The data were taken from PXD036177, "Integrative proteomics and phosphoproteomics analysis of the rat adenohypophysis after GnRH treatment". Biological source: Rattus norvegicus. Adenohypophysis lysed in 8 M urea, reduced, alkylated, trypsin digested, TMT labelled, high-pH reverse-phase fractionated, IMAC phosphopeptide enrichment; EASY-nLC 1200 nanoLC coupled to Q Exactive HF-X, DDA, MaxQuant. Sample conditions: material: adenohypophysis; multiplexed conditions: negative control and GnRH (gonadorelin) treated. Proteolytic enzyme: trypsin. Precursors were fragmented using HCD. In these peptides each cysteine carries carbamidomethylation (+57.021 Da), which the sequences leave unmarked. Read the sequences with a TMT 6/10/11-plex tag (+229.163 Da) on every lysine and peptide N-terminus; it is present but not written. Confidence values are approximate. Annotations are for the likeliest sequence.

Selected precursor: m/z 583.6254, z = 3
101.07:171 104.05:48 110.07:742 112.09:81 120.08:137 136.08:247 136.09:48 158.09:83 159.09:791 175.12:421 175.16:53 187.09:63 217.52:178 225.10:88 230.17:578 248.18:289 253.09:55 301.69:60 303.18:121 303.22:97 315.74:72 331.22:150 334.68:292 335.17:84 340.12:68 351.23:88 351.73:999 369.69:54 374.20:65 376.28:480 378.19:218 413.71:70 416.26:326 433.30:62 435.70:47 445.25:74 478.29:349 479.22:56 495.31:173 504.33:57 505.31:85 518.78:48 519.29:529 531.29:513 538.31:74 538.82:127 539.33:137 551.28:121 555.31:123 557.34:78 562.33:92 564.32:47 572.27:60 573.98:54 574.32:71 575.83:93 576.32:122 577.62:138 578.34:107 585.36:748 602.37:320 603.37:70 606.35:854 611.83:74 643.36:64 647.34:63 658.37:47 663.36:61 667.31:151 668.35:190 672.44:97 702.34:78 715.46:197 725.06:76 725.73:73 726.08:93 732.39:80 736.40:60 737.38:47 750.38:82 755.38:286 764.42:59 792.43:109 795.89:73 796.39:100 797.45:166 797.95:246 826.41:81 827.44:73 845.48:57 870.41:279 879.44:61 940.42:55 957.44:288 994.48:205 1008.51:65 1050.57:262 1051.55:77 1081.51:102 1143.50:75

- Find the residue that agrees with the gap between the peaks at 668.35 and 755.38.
  The peaks are 87.03 apart, matching serine (S) with residue mass 87.03.

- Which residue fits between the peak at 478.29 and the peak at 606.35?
  Difference 128.06, in line with glutamine (Q) (residue mass 128.06).

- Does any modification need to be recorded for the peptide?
  Nope.

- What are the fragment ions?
  - y1, 175.12
- y2, 303.18
- y3, 416.26
- y4, 531.29
- y5, 668.35
- y5 2+, 334.68
- y6, 755.38
- y6 2+, 378.19
- y7, 870.41
- y7 2+, 435.70
- y8, 957.44
- y8 2+, 479.22
- y9, 1143.50
- y9 2+, 572.27
- b1, 331.22
- b2, 478.29
- b3, 606.35
- b4, 792.43
- b5, 879.44
- b6, 994.48
- b7, 1081.51
- b9 2+, 667.31
- y1-NH3, 158.09
- y6-H2O, 737.38
- y6-NH3 2+, 369.69
- y8-NH3, 940.42
- a1, 303.22
- a3, 578.34
- prec-H2O 3+, 577.62
- internal SH, 225.10
- internal HD, 253.09
- internal DSH, 340.12
- imm. Q, 101.07
- imm. H, 110.07
- imm. R-NH3, 112.09
- imm. F, 120.08
- imm. W, 159.09
- tag ion, 230.17

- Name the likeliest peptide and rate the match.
  TFQWSDSHDIQR
Confidence in the match: almost certain

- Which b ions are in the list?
  b1, b2, b3, b4, b5, b6, b7 and b9.